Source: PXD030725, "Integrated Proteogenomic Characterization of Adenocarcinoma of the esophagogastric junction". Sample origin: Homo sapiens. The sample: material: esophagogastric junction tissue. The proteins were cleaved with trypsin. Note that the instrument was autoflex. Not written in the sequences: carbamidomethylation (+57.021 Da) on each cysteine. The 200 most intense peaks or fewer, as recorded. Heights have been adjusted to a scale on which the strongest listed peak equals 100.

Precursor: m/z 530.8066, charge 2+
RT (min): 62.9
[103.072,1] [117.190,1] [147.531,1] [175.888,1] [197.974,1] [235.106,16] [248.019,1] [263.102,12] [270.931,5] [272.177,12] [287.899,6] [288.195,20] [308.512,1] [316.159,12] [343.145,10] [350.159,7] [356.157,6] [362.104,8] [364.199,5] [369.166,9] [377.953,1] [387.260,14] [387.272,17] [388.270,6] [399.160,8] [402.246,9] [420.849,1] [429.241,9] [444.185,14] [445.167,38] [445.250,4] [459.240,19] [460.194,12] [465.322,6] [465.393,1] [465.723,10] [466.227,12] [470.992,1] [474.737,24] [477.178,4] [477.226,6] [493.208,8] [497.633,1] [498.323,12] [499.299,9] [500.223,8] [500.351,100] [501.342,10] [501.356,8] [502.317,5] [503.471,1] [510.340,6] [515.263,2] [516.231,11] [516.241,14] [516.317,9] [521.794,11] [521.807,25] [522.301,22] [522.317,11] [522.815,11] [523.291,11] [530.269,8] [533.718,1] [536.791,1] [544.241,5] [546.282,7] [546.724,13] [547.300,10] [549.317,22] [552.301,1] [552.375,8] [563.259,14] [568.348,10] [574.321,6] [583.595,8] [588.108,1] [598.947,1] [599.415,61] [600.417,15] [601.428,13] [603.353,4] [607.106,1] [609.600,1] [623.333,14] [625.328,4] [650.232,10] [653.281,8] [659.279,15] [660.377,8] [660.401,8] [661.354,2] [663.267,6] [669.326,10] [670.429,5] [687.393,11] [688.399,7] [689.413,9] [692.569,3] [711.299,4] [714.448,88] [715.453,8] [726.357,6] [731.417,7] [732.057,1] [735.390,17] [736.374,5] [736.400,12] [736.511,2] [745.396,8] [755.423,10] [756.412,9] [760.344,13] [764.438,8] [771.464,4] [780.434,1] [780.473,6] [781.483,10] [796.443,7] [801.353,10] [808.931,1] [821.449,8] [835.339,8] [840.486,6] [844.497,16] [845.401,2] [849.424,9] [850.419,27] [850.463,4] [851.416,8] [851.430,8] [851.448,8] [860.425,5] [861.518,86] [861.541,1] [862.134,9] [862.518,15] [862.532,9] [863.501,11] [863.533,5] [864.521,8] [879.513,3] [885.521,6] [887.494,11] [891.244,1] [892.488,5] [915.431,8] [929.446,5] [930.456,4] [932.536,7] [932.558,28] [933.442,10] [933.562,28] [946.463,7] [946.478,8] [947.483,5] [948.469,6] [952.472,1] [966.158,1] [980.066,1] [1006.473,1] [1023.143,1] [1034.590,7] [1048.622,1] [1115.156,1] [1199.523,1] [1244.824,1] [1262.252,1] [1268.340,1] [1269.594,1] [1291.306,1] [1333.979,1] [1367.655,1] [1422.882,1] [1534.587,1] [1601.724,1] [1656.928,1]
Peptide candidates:
- QAFDVLVLR | 99%
Molecular formula: C49H81N13O13 | Mass error: -8.5 ppm | Backbone bonds with an ion: 6 of 8 | Taxon: Homo sapiens | Order not shown by the fragments: V7-R9
Ion assignments: y3 387.272; b4-H2O 444.185; b4-NH3 445.167; y4 500.351; y4 13C 501.356; p-H2O++ 521.807; p-NH3++ 522.301; b5-NH3 544.241; y5 599.415; y5 13C 600.417; y6 714.448; y6 13C 715.453; b7-H2O 755.423; y7-NH3 844.497; y7 861.518; y7 13C 862.518; y8 932.558; y8 13C 933.562